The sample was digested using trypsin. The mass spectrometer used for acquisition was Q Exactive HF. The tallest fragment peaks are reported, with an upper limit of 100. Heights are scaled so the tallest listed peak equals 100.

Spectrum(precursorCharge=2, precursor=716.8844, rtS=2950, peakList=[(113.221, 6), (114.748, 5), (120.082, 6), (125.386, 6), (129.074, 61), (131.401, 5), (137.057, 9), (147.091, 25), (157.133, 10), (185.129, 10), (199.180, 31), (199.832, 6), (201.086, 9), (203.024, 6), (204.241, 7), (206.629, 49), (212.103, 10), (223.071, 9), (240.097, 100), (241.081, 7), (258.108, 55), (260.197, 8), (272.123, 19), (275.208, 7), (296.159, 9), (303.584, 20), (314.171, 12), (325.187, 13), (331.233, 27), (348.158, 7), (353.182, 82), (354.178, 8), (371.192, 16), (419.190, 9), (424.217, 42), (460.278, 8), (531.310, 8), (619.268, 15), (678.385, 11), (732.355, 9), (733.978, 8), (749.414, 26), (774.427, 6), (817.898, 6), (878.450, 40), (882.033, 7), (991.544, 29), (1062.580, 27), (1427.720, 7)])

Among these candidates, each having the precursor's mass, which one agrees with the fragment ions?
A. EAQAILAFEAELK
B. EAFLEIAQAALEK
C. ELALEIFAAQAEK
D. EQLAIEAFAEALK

D
b and y ions matched in the spectrum: 3 for A, 4 for B, 1 for C and 11 for D.

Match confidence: very likely, 90%
Annotation: F immonium 120.082, int. LA-CO 157.133, int. LA 185.129, int. EA 201.086, b(2)-H2O 240.097, b(2)-NH3 241.081, b(2) 258.108, y(2) 260.197, int. AEA 272.123, int. AIE-H2O 296.159, int. AIE 314.171, y(3) 331.233, b(3)-H2O 353.182, b(3) 371.192, int. EAFA 419.190, b(4)-H2O 424.217, y(4) 460.278, y(5) 531.310, y(6) 678.385, y(7) 749.414, y(8) 878.450, y(9) 991.544, y(10) 1062.580